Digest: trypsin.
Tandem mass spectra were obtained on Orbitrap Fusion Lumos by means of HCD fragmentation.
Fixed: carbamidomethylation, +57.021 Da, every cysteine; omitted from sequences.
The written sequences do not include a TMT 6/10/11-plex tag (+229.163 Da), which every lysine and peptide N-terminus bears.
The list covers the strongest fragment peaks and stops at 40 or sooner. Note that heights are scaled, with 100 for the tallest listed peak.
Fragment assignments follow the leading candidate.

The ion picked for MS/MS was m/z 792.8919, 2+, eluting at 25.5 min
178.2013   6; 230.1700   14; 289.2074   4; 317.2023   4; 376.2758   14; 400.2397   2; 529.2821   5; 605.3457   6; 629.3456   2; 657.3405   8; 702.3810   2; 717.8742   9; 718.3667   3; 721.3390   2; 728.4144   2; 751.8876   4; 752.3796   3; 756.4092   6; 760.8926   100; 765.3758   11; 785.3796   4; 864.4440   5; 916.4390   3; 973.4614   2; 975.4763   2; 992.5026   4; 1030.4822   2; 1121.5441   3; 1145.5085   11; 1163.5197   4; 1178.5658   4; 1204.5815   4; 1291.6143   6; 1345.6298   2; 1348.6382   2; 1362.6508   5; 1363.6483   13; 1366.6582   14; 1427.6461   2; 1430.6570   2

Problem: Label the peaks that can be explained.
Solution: 376.2758 -> y1 +K, 605.3457 -> y4 +GGD, 765.3758 -> y5 +C, 864.4440 -> y6 +V, 992.5026 -> y7 +Q, 1121.5441 -> y8 +E, 317.2023 -> b1 +S, 721.3390 -> b4 +M(ox)EQ, 975.4763 -> y7-NH3, 1204.5815 -> y9-CH4SO, 400.2397 -> b2-CH4SO, 529.2821 -> b3-CH4SO, 657.3405 -> b4-CH4SO, 756.4092 -> b5-CH4SO, 916.4390 -> b6-CH4SO, 973.4614 -> b7-CH4SO, 1030.4822 -> b8-CH4SO, 1145.5085 -> b9-CH4SO, 289.2074 -> a1, 760.8926 -> prec-CH4SO²⁺, 230.1700 -> tag ion

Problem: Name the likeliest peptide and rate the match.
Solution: SM(ox)EQVCGGDK
Assignment confidence: very high, 99%

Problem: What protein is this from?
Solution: Atlastin-2 (Atl2, Q6PA06), residues 397 to 406.

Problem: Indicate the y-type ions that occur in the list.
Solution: y1, y4, y5, y6, y7 and y8.